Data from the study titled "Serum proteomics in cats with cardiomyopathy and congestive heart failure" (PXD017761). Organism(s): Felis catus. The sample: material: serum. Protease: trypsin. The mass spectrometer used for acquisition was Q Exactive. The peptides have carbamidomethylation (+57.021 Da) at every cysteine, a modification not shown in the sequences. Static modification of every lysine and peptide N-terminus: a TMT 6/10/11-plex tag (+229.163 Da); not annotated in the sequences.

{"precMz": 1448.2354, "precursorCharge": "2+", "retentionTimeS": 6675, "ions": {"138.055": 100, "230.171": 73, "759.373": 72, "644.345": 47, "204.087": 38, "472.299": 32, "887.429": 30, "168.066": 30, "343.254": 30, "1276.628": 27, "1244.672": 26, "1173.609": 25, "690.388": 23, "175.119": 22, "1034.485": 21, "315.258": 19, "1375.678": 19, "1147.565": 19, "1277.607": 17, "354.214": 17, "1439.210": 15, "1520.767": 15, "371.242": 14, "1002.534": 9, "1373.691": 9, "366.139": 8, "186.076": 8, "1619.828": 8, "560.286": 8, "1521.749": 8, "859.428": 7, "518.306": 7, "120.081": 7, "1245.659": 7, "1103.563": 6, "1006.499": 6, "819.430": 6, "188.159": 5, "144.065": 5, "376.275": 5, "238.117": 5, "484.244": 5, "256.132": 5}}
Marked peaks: {"175.12": "y1 +R", "371.24": "y3 +PV", "518.31": "y4 +F", "690.39": "y6 +AT", "819.43": "y7 +E", "1173.61": "y11", "1244.67": "y12 +A", "1373.69": "y13 +E", "1520.77": "y14 +F", "1619.83": "y15 +V", "343.25": "b1 +L", "472.30": "b2 +E", "644.35": "b4 +GD", "759.37": "b5 +D", "887.43": "b6 +Q", "1034.49": "b7 +F", "1147.57": "b8 +L", "1276.63": "b9 +E", "1375.68": "b10 +V", "354.21": "y3-NH3", "315.26": "a1", "859.43": "a6", "1006.50": "a7", "1439.21": "parent-H2O^2", "120.08": "imm(F)", "230.17": "intact tag"}
Peptide matches:
- LEGDDQFLEVFEAPTGVEATFPVR (confidence 99%)
Calculated mass: 2894.4541 Da
Bonds covered: 17 of 23
Taxon: Felis catus
Precursor neutral mass: 2894.456 Da
Order not shown by the fragments: G3-D4, P14-V17, A19-T20, P22-V23